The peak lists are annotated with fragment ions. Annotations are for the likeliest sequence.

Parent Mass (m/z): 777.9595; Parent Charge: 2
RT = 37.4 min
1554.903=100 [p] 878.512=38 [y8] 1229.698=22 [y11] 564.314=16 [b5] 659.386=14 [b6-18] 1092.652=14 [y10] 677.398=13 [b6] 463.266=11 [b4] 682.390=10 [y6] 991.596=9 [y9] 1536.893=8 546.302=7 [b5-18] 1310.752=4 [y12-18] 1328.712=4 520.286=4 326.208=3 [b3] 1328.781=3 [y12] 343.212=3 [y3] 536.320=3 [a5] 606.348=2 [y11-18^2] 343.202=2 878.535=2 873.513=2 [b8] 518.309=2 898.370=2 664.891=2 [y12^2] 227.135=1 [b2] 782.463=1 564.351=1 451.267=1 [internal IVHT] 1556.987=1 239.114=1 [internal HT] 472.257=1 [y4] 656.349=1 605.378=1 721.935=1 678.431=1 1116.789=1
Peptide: [Acetyl]-AIVHTLPVPLEPAR
P(correct): 0.99
Calculated monoisotopic mass: 1553.8930 Da | Explained intensity: 90% | Cleavages seen: 8 of 13 | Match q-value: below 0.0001 | Protein match: Leucine zipper putative tumor suppressor 2 (Lzts2, Q91YU6) | Organism: Mus musculus | Observed mass: 1553.904 Da | Order not shown by the fragments: A1-I2, P7-V8, P9-L10, P12-R14

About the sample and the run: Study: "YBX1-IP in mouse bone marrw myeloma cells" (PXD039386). The sample material stems from Mus musculus. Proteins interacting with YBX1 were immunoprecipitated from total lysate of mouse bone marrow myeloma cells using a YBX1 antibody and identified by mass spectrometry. Experimental condition: material: bone marrow myeloma cells; treatment: immunoprecipitation with anti-YBX1 antibody; extract: YBX1 immunoprecipitate, in-gel trypsin digest. Enzyme used for proteolysis: trypsin. Fragmentation: CID; instrument: Q Exactive HF.